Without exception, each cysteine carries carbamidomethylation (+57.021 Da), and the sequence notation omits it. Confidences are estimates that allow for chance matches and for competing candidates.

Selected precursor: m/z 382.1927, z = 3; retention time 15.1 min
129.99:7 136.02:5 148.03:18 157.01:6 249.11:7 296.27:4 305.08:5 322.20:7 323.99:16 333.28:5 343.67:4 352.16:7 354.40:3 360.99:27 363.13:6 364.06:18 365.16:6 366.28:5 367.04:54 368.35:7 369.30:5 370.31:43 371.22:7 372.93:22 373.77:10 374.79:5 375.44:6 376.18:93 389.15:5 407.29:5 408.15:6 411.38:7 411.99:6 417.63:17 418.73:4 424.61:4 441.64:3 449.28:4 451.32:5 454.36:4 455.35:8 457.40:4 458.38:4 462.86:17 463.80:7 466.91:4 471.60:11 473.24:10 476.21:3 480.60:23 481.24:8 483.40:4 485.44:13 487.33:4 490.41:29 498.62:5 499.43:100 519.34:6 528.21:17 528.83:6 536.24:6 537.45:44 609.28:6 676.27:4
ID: ALHTGEKPYE (prob. 0.99)
Modifications: none | Intensity explained: 45% | Bond coverage: 7 of 9 | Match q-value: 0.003 | Neutral mass: 1143.556 Da | Termini: one end was not made by the enzyme
Annotated peaks:
- 136.02: Imm-Y
- 148.03: y1
- 322.20: b3
- 376.18: prec-H2O^3+
- 408.15: y3
- 417.63: b8^2+
- 480.60: y8^2+
- 490.41: b9-H2O^2+
- 499.43: b9^2+
- 528.21: y9-H2O^2+
- 536.24: y4
- 537.45: y9^2+
- 609.28: b6

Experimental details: Instrument: Orbitrap Fusion ETD; fragmentation: CID. The fragment scans are low resolution (about ±0.5 m/z). No biological sample was used; the peptides were synthesised.